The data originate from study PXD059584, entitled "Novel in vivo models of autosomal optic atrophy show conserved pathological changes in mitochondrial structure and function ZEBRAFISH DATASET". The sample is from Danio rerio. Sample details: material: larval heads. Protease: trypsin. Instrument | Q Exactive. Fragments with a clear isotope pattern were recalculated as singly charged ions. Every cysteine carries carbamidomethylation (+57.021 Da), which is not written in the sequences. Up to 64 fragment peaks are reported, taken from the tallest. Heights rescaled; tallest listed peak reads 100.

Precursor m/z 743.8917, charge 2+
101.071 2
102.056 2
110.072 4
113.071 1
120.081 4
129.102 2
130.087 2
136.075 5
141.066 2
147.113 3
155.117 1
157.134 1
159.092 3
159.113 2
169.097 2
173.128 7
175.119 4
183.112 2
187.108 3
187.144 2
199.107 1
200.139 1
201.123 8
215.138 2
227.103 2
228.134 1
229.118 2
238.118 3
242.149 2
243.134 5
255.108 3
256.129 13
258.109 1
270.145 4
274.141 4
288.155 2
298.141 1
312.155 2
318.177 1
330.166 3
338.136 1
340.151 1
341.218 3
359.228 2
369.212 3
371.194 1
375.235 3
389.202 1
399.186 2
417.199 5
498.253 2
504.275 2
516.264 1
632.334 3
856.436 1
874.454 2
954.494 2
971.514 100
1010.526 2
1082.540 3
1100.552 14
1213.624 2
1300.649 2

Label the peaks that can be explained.
101.071 imm. Q, 102.056 imm. E, 159.113 a2, 169.097 b2-H2O, 173.128 SL-CO internal, 175.119 y1, 183.112 SL-H2O internal, 187.108 b2, 199.107 EP-CO internal, 201.123 SL internal, 215.138 LE-CO internal, 227.103 EP internal, 242.149 LQ internal, 243.134 LE internal, 256.129 b3-H2O, 258.109 QE internal, 270.145 SSL-H2O internal, 274.141 b3, 288.155 SSL internal, 312.155 SLE-H2O internal, 330.166 SLE internal, 369.212 b4-H2O, 371.194 ELQ internal, 375.235 y3, 417.199 SSLE internal, 498.253 b5-H2O, 504.275 y4, 516.264 b5, 632.334 y5, 874.454 y7, 954.494 y8-NH3, 971.514 y8, 1082.540 y9-H2O, 1100.552 y9, 1213.624 y10

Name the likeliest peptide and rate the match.
VSSLEPELQESIR
Estimated confidence: 99%

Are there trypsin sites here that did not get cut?
Zero.

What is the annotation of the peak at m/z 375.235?
m/z 375.235 is identified as y3, representing the last 3 residues (SIR), charge 1+.

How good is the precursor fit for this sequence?
The error is +0.9 ppm, given a calculated m/z of 743.8910.